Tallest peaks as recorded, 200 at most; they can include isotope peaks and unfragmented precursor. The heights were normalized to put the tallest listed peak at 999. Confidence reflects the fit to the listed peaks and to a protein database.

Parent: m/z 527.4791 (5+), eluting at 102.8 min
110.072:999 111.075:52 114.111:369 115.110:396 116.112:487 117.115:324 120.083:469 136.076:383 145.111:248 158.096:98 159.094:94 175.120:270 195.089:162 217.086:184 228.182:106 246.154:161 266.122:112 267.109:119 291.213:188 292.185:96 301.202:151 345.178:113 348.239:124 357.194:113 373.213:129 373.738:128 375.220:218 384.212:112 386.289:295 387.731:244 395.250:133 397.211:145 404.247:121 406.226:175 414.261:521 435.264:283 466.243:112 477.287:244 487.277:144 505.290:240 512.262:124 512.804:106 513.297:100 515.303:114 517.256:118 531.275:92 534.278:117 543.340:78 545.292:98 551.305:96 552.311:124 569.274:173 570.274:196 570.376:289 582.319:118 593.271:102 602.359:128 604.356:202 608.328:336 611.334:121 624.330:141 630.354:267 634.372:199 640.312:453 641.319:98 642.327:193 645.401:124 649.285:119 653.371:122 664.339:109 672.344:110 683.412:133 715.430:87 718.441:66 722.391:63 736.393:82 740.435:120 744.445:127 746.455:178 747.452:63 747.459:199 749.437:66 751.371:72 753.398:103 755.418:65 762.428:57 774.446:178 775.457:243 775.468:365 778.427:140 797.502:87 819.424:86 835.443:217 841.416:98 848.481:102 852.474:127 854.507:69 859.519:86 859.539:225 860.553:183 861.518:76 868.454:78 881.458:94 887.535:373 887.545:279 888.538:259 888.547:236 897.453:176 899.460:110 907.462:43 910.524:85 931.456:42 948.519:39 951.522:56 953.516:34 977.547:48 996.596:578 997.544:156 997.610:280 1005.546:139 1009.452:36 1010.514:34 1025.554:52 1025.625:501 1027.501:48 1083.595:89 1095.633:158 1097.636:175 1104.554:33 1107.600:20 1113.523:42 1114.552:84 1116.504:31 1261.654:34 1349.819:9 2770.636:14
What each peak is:
  110.072 imm(H)
  111.075 imm(H) 13C
  114.111 reporter ion
  115.110 reporter ion
  116.112 reporter ion
  117.115 reporter ion
  120.083 imm(F)
  136.076 imm(Y)
  291.213 y1+
  348.239 y2+
  375.220 b6++
  395.250 b2+
  397.211 y6-H2O++
  406.226 y6++
  435.264 y3+
  634.372 b5-H2O+
  749.437 b6+
  753.398 b13++
  868.454 y7+
Putative peptide: (+144.10)-IHVGTPVQVEVDSYPGQTFSGK(+144.10), probability 90%
Mods: an iTRAQ 4-plex tag on the N-terminus and an iTRAQ 4-plex tag on K22 | Formula: C113[13C]6H185N29[15N]2O36 | Backbone bonds with an ion: 8 of 21 | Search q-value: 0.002 | Protein: Efflux RND transporter periplasmic adaptor subunit (DN052_00080, A0A2W1K4W2) | Residues: 214-235 | Measured neutral mass: 2632.359 Da | Stretches of unproven order: I1-H2, V3-P6, V7-S13, Y14-P15, Q17-F19

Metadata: This sample is of Acidithiobacillus ferrooxidans ATCC 53993 origin. Cells washed, sonicated; proteins precipitated, reduced (TCEP), alkylated (MMTS), trypsin-digested, iTRAQ 4-plex labelled (114 control, 115 adapted 100 mM CdSO4, 116 75 mM CdSO4 shock), pooled; nanoLC C18 250 min gradient, TripleTOF 5600 IDA. The digestion used trypsin. MS/MS acquired on TripleTOF 5600.